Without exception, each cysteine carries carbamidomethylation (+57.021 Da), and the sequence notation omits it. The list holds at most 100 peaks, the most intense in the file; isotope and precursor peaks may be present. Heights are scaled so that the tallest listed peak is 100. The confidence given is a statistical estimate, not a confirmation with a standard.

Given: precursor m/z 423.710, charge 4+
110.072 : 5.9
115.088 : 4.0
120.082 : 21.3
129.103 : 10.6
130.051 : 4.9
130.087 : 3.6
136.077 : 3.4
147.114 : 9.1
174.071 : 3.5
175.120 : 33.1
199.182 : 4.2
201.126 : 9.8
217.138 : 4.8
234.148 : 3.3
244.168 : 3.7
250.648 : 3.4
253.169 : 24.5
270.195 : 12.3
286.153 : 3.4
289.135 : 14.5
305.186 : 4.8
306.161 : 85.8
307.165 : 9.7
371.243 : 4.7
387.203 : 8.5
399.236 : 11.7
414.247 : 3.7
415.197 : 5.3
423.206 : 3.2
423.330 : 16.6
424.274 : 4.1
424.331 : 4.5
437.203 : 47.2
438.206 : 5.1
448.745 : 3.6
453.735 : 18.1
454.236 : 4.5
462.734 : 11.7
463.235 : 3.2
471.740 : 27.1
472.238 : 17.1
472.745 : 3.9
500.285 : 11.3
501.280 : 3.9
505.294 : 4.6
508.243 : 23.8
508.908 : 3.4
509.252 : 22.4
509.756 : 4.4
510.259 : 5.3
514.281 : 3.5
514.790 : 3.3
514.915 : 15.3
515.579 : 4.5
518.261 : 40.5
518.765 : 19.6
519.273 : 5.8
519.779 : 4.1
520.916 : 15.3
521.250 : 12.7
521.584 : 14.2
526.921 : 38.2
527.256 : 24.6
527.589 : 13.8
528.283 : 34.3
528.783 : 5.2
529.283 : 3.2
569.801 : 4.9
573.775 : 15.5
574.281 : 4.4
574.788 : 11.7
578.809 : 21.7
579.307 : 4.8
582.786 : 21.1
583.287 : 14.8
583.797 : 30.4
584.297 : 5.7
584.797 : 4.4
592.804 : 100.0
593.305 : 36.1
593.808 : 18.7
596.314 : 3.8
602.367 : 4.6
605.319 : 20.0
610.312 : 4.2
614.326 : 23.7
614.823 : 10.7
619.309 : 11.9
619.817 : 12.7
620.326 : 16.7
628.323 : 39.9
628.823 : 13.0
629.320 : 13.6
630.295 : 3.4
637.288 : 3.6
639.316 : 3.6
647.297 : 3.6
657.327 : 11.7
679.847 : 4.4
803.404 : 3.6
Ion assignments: 175.120 = y1+, 253.169 = b2-NH3+, 270.195 = b2+, 286.153 = int(RE), 289.135 = y2-NH3+, 306.161 = y2+, 307.165 = y2+ isotope, 371.243 = a3+, 399.236 = b3+, 415.197 = int(REE), 437.203 = y3+, 438.206 = y3+ isotope, 453.735 = y7++, 454.236 = y7++ isotope, 462.734 = b7-H2O++, 463.235 = b7-H2O++ isotope, 471.740 = b7++, 472.238 = b7++ isotope, 500.285 = a4+, 508.243 = y4+, 518.261 = y8++, 518.765 = y8++ isotope, 519.273 = b8-H2O++, 519.779 = b8-H2O++ isotope, 526.921 = y12+++, 527.256 = y12+++ isotope, 527.589 = y12+++ 2nd isotope, 528.283 = b4+, 529.283 = b4+ isotope, 573.775 = y9-H2O++, 574.281 = y9-H2O++ isotope, 582.786 = y9++, 583.287 = y9++ isotope, 583.797 = b9-H2O++, 584.297 = b9-H2O++ isotope, 584.797 = b9-H2O++ 2nd isotope, 592.804 = b9++, 593.305 = b9++ isotope, 593.808 = b9++ 2nd isotope, 628.323 = b10++, 628.823 = b10++ isotope, 629.320 = b10++ 2nd isotope, 637.288 = y5+, 639.316 = b5-H2O+, 657.327 = b5+
Proposed peptides:
  LREEEERLEAMMR - fairly high, 90%
Modifications: none | Theoretical neutral mass: 1690.8131 Da | Cleavages seen: 12 of 12 | Precursor neutral mass: 1690.811 Da | Order not fixed by the main ion series: none

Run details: The sample originates from Homo sapiens. Digestion: trypsin. Peptides were fragmented with HCD.